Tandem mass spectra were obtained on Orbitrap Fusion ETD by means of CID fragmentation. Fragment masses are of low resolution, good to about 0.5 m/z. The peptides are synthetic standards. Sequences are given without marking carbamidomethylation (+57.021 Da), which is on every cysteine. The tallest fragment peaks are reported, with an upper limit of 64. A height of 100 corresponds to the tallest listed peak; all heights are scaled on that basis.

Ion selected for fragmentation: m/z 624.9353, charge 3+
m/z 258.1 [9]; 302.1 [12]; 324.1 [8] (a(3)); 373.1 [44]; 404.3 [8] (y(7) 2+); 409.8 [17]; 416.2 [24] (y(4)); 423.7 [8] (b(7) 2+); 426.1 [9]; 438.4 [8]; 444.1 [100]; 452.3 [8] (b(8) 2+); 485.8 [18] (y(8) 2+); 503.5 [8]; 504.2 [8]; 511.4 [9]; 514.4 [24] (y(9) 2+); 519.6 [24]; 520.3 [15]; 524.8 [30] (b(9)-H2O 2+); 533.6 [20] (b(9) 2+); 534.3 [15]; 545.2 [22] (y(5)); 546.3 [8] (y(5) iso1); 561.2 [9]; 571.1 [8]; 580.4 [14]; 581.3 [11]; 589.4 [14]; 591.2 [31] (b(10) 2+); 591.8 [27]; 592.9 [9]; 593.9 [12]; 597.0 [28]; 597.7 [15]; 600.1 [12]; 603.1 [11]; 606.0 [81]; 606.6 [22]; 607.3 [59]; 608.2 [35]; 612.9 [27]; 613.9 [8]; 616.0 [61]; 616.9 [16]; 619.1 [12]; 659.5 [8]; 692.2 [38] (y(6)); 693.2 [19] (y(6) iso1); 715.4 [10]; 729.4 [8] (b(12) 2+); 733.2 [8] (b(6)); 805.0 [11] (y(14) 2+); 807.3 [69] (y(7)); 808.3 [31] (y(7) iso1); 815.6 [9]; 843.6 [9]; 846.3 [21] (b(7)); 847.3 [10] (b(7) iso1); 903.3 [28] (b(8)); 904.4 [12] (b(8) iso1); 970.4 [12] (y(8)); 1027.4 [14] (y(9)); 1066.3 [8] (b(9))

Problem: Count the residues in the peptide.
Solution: It has 16 residues.

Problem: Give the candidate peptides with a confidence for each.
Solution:
1. YTSHEDIGYDFEDGPK [very high]

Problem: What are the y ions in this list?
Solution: y4, y5, y6, y7, y8, y9 and y14.

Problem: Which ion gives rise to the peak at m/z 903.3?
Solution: It is b(8) at m/z 903.3: the first 8 residues (YTSHEDIG), charge 1+.

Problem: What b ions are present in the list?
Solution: b6, b7, b8, b9, b10 and b12.